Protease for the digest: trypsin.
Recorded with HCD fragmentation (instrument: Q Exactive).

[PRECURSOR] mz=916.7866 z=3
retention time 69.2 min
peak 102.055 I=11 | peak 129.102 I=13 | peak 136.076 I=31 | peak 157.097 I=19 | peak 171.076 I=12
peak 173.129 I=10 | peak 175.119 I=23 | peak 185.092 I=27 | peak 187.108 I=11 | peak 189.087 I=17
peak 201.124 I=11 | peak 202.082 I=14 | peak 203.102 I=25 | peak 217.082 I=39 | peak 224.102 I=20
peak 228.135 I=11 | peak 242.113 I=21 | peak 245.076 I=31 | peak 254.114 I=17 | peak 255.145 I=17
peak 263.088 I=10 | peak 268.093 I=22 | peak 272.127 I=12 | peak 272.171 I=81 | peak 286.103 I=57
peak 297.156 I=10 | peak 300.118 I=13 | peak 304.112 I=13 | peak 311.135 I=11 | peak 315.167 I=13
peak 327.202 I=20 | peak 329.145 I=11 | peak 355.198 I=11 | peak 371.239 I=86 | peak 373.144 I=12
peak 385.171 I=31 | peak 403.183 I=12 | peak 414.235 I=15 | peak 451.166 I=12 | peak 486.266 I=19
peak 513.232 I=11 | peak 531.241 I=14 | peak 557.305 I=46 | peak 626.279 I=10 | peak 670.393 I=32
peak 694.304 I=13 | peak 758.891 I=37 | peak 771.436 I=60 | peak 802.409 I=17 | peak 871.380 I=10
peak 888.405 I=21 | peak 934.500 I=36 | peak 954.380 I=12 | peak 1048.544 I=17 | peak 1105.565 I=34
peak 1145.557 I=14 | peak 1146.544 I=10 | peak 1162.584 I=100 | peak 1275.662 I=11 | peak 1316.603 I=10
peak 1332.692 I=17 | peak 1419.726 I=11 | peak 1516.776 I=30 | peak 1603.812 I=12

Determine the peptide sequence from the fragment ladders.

Neutral mass 2747.338 Da (precursor m/z 916.7866, 3+).

Reading the y ions from the C-terminus, with water plus a proton (19.018) as the start:
y1 175.119: +156.101 = R
y2 272.171: +97.052 = P
y3 371.239: +99.068 = V
y4 486.266: +115.027 = D
y5 557.305: +71.039 = A
y6 670.393: +113.088 = L/I
y7 771.436: +101.043 = T
y8 934.500: +163.064 = Y
y9 1048.544: +114.044 = N
y10 1105.565: +57.021 = G
y11 1162.584: +57.019 = G
y12 1275.662: +113.078 = L/I
y13 1332.692: +57.030 = G
y14 1419.726: +87.034 = S
y15 1516.776: +97.050 = P
y16 1603.812: +87.036 = S
From the last y ion to the intact peptide (MH+): 1144.53 = a gap of unknown composition

b ladder, read from the N-terminal end, beginning with a proton (1.007):
b(n) 304.112: +303.105 = a gap of unknown composition
b(n) 403.183: +99.071 = V
b(n) 888.405: +485.222 = a gap of unknown composition

Across the two ladders, b 888.405 to the complement of y 1603.812: 257.14 = a gap that could be A + W, or E + K, or R + T

Together the steps give <gap 303.105>V<gap 485.222><gap 257.14>SPSGLGGNYTLADVPR, with each open stretch written as its mass. Leu and Ile weigh the same, so both are written L.

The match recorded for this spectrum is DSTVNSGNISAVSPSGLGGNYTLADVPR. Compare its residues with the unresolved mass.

303.105 Da is DST, whose residues add up to 303.107.
485.222 Da is NSGNI, whose residues add up to 485.223.
257.14 Da is SAV, whose residues add up to 257.138.
Peptide mass: 2747.336 Da (calculated).

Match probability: 99%
Annotation:
| m/z | ion |
|---|---|
| 136.076 | Y immonium |
| 157.097 | SP-CO internal |
| 171.076 | ST-H2O internal |
| 173.129 | TV-CO internal |
| 175.119 | y1 |
| 185.092 | SP internal |
| 187.108 | VS internal |
| 189.087 | ST internal |
| 201.124 | TV internal |
| 202.082 | NS internal |
| 224.102 | PSG-H2O internal |
| 228.135 | NI internal |
| 242.113 | PSG internal |
| 255.145 | y2-NH3 |
| 272.171 | y2 |
| 286.103 | b3-H2O |
| 297.156 | TVN-H2O internal |
| 304.112 | b3 |
| 315.167 | TVN internal |
| 329.145 | SPSG internal |
| 355.198 | AVSP internal |
| 371.239 | y3 |
| 373.144 | NSGN internal |
| 385.171 | b4-H2O |
| 403.183 | b4 |
| 486.266 | y4 |
| 557.305 | y5 |
| 670.393 | y6 |
| 758.891 | y15^2 |
| 771.436 | y7 |
| 802.409 | y16^2 |
| 871.380 | b9-NH3 |
| 888.405 | b9 |
| 934.500 | y8 |
| 1048.544 | y9 |
| 1105.565 | y10 |
| 1162.584 | y11 |
| 1275.662 | y12 |
| 1332.692 | y13 |
| 1419.726 | y14 |
| 1516.776 | y15 |
| 1603.812 | y16 |